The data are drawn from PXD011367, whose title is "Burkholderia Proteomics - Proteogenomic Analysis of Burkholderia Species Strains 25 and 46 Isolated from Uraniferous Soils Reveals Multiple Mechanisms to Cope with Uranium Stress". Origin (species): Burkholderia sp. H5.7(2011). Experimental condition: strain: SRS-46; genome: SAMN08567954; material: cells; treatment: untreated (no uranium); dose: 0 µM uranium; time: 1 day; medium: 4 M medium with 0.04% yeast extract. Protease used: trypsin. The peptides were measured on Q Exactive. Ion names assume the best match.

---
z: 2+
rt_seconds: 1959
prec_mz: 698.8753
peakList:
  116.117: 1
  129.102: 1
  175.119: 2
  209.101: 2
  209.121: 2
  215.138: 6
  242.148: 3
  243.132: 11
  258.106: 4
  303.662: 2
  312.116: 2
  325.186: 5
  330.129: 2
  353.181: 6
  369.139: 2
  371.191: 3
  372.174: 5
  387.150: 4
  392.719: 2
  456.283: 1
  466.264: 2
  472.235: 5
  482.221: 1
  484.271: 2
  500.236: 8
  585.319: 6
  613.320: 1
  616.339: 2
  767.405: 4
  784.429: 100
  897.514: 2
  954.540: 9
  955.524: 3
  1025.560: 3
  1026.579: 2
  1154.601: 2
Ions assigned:
mz,ion
175.119,y1 +R
616.339,y6
784.429,y8 +PA
392.719,y8²⁺
897.514,y9 +I
954.540,y10 +G
1025.560,y11 +A
1154.601,y12 +E
243.132,b2 +LE
372.174,b3 +E
500.236,b5 +AG
613.320,b6 +I
767.405,y8-NH3
482.221,b5-H2O
215.138,a2
585.319,a6
242.148,int AGI
258.106,int EAG
312.116,int EEA-H2O
330.129,int EEA
371.191,int EAGI
387.150,int EEAG
Matches:
- LEEAGIPAGSPVTR 99%
Modified residues: none; Molecular formula: C60H101N17O21; Bonds covered: 7 of 13; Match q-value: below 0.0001; Observed mass: 1395.736 Da; Residues whose order the peaks leave open: L1-E2, P7-A8, G9-T13